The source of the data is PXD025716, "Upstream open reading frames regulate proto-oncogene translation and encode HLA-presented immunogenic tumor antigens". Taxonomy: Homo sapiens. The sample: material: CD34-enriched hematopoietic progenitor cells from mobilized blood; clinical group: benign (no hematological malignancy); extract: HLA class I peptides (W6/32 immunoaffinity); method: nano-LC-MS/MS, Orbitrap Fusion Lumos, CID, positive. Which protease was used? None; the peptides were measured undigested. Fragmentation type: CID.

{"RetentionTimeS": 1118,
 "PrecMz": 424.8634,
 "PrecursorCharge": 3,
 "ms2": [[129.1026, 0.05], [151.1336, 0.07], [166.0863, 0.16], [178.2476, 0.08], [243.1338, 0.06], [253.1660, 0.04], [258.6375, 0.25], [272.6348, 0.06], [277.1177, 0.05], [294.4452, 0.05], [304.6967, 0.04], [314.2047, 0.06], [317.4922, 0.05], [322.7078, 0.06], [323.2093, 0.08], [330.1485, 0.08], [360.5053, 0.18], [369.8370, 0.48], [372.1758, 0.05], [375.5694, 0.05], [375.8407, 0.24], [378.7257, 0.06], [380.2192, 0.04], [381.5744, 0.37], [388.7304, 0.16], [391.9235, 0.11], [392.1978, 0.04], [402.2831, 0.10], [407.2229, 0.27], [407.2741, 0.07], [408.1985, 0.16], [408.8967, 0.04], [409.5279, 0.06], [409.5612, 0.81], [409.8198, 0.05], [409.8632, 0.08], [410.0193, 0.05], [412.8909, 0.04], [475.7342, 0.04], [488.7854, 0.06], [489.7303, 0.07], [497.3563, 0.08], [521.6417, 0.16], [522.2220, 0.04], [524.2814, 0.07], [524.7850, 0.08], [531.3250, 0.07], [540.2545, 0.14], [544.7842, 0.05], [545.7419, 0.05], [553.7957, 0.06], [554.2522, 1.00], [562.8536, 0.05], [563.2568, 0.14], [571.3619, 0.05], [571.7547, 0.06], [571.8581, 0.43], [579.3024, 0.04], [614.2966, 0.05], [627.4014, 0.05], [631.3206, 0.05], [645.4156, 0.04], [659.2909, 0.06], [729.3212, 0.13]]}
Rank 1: YRSHDRYEF, 99%
Chemical formula: C57H77N17O17
Monoisotopic mass: 1271.5683 Da
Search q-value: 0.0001
Source protein: Zinc finger protein Aiolos (IKZF3, Q9UKT9)
Location: 487-495
Residues whose order the peaks leave open: Y1-H4
Explained peaks: [(166.0863, "y(1)"), (272.6348, "b(4)++"), (277.1177, "y(2)-H2O"), (330.1485, "b(5)++"), (408.1985, "b(6)++"), (489.7303, "b(7)++"), (545.7419, "b(8)-NH3++"), (554.2522, "b(8)++"), (614.2966, "y(4)"), (659.2909, "b(5)"), (729.3212, "y(5)")]